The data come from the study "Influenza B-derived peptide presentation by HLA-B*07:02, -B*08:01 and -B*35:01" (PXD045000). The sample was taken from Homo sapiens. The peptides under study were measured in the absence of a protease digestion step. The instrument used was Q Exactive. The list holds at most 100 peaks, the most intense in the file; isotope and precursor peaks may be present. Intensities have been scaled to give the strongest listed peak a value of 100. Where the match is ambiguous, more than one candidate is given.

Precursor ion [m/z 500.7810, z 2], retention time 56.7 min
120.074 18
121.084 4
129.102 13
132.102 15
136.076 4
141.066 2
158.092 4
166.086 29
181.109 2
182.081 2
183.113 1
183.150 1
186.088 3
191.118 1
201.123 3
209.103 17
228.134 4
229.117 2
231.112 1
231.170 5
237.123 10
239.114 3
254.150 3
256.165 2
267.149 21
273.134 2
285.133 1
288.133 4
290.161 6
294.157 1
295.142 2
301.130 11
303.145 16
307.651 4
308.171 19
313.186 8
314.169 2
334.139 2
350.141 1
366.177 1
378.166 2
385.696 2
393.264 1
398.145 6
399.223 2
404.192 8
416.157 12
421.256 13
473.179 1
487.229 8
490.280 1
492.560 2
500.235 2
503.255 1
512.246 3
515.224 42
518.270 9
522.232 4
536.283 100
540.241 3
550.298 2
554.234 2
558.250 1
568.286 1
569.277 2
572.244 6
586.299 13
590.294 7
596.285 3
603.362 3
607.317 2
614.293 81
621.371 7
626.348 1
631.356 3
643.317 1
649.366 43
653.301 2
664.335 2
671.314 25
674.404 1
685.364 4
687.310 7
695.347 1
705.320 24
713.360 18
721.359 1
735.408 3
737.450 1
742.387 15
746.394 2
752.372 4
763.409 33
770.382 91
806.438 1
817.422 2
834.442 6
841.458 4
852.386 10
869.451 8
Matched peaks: {"132.102": "y1 +L", "231.170": "y2 +V", "301.130": "b2 +HY", "416.157": "b3 +D", "515.224": "b4 +V", "614.293": "b5 +V", "307.651": "b5++", "713.360": "b6 +V", "770.382": "b7 +G", "385.696": "b7++", "869.451": "b8 +V", "398.145": "b3-H2O", "596.285": "b5-H2O", "695.347": "b6-H2O", "752.372": "b7-H2O", "273.134": "a2", "487.229": "a4", "586.299": "a5", "685.364": "a6", "742.387": "a7", "841.458": "a8", "256.165": "int. VVG", "314.169": "int. DVV", "378.166": "int. YDV", "136.076": "imm(Y)"}
Proposed sequence: HYDVVVGVL, almost certain, 99%
Monoisotopic mass: 999.5389 Da
Bonds covered: 7 of 8
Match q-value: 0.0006
Source protein: UDP-GalNAc:beta-1,3-N-acetylgalactosaminyltransferase 2 (B3GALNT2, Q8NCR0)
Order not shown by the fragments: H1-Y2
Probably co-isolated: HAVIDINAF, charge 2, m/z 500.27; its peaks: y1 166.086, b2 209.103, y2 237.123, b3 308.171, b4 421.256, b5 536.283, b6 649.366, b7 763.409, b8 834.442